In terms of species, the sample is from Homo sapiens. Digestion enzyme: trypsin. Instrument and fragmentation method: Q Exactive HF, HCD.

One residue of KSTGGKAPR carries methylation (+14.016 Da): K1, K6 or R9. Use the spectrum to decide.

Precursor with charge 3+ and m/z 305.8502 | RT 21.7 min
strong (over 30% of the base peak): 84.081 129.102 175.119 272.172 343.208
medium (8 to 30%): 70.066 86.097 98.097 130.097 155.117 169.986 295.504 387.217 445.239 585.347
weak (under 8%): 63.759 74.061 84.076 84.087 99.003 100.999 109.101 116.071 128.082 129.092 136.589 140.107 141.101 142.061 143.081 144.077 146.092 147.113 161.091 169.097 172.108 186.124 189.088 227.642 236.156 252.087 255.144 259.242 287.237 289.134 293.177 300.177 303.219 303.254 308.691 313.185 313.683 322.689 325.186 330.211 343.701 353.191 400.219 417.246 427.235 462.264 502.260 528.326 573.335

The site turns out to be K1: K(+14.02)STGGKAPR. Agreement with y8^2 at 387.217, b5 at 445.239 and y6 at 585.347 is found for K1 but not for K6. A fit to y1 at 175.119, y2 at 272.172 and y3 at 343.208 is obtained with K1 and not with R9.

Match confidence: probable, 85%
Interpreted peaks: 175.119 is y1, 272.172 is y2, 136.589 is y2^2, 343.208 is y3, 172.108 is y3^2, 236.156 is y4^2, 528.326 is y5, 585.347 is y6, 293.177 is y6^2, 343.701 is y7^2, 387.217 is y8^2, 445.239 is b5, 573.335 is b6, 322.689 is b7^2, 255.144 is y2-NH3, 227.642 is y4-NH3^2, 313.185 is b3-H2O, 313.683 is b7-H2O^2, 417.246 is a5, 300.177 is precursor-NH3^3, 70.066 is Imm-P, 74.061 is Imm-T, 84.081 is Imm-K-NH3